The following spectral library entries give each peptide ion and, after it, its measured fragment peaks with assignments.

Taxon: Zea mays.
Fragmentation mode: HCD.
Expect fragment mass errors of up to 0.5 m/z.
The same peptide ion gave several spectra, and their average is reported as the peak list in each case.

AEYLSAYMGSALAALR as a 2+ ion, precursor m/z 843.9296
1210.71:9999 [y12];1052.63:9213 [y10];758.57:8495 [y8];889.62:7485 [y9];136.10:7006 [Imm-Y]
1123.68:5424 [y11];1211.71:4699 [y12 iso1];364.22:4658 [b3];201.18:3967 [b2];1053.63:3852 [y10 iso1]
1124.66:2494 [y11 iso1];890.59:2374 [y9 iso1];759.57:2185 [y8 iso1];1323.78:1792 [y13];504.32:1589
701.55:1546 [y7];341.25:1544 [y3-H2O];249.20:1321;430.36:1307 [y4];169.15:1299
175.16:1289 [y1];572.42:1266;173.16:1155 [a2];359.29:1136 [y3];129.48:1133
614.49:1098 [y6];1324.78:1047 [y13 iso1];543.48:1041 [y5];277.25:995;319.24:896
346.28:778 [b3-H2O];312.27:764;288.28:760 [y2];635.36:759 [b6];435.28:710
786.54:699;617.40:674 [b6-H2O];365.23:648 [b3 iso1];477.34:618 [b4];673.48:602
885.62:586;1070.74:573;449.29:569 [a4];293.28:557;1192.68:549 [y12-H2O]
272.30:541;327.30:529;159.17:526;573.42:477;212.18:475
433.25:463;183.20:458 [b2-H2O];155.09:444;702.53:442 [y7 iso1];254.24:435
245.15:430;472.31:429;546.37:428 [b5-H2O];625.55:427;197.19:423
475.34:419;1486.83:418 [y14];390.27:417;667.43:403
Estimated confidence: almost certain

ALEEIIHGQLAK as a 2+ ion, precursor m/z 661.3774
766.53:9999 [y7];443.29:6595 [b4];1111.60:5082;147.11:5077 [y1];1008.65:4507 [y9]
372.24:3898;774.56:3570;1065.65:3388;130.15:3341 [y1-NH3];544.40:3316
991.62:3312 [b9];1138.70:3119;806.53:2043 [b7];515.43:1925;850.57:1822
243.16:1810;323.07:1705;440.42:1456 [y8 2+];789.41:1114;1208.64:943
282.21:924;480.26:870
Estimated confidence: almost certain